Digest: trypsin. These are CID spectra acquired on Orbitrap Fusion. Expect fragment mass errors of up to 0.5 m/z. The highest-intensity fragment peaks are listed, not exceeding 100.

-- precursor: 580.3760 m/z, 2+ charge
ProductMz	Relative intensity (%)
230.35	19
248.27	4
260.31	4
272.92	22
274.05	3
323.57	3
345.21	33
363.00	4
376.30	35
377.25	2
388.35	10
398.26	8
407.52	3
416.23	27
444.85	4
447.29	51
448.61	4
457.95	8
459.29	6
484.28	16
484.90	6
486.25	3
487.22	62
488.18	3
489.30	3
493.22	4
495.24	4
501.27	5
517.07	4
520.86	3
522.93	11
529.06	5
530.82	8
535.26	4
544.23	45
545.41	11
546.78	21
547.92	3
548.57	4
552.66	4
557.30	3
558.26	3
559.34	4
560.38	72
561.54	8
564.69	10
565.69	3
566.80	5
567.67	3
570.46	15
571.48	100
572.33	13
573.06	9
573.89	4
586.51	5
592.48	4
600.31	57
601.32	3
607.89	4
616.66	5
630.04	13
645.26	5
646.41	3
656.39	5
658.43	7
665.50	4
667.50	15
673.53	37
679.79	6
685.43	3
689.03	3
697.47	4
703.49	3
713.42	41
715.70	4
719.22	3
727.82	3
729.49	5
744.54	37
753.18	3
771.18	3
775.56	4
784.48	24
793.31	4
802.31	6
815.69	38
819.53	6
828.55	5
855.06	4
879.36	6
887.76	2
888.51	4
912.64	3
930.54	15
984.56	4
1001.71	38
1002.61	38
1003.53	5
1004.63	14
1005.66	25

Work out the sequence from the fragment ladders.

At charge 2+, a precursor m/z of 580.3760 gives a neutral mass of 1158.737 Da.

y ions: C-terminus first, starting mass water plus a proton (19.018):
y1 376.30: +357.28 = K(+229.16)
y2 447.29: +70.99 = A
y3 560.38: +113.09 = L/I
y4 673.53: +113.15 = L/I
y5 744.54: +71.01 = A
y6 815.69: +71.15 = A
Gap from the last y ion to MH+: 344.05 = D with the terminal +229.16

The b-ion series, read from the N-terminus, with a start of 1.007 (one proton):
b1 345.21: +344.20 = D with the terminal +229.16
b2 416.23: +71.02 = A
b3 487.22: +70.99 = A
b4 600.31: +113.09 = L/I
b5 713.42: +113.11 = L/I
b6 784.48: +71.06 = A
End of the b ladder to MH+ - H2O: 357.25 = K(+229.16)

Assigned peptide (+229.16)-DAAILAK(+229.16), theoretical mass 1158.738 Da. The ladders do not distinguish L from I.

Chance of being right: 99%
Annotated peaks: {"b1": 345.21, "y1": 376.30, "y1 isotope": 377.25, "a2": 388.35, "b2-H2O": 398.26, "b2": 416.23, "y2": 447.29, "a3": 459.29, "b3": 487.22, "b3 isotope": 488.18, "y3": 560.38, "y3 isotope": 561.54, "parent-H2O^2+": 571.48, "b4": 600.31, "b4 isotope": 601.32, "y4": 673.53, "b5": 713.42, "y5": 744.54, "b6": 784.48, "y6": 815.69}